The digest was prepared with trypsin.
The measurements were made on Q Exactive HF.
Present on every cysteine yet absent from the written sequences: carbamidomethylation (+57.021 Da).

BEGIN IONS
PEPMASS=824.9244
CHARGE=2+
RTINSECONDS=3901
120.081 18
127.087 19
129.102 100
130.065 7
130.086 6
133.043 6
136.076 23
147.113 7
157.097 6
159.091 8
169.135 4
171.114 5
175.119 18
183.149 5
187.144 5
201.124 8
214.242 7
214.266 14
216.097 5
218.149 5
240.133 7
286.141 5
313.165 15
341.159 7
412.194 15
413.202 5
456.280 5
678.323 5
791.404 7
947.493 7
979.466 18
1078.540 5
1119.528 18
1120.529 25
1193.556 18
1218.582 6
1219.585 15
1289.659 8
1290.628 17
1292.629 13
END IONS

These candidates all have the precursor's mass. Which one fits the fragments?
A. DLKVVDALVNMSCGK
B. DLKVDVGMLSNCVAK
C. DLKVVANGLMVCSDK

Option B. Matching b and y ions: 5 for A, 9 for B and 4 for C.

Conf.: confident
Peak annotations: 129.102: y1-H2O, 130.086: y1-NH3, 133.043: C(cam) immonium, 147.113: y1, 201.124: a2, 218.149: y2, 456.280: b4, 678.323: y6, 791.404: y7, 979.466: y9, 1078.540: y10, 1193.556: y11, 1292.629: y12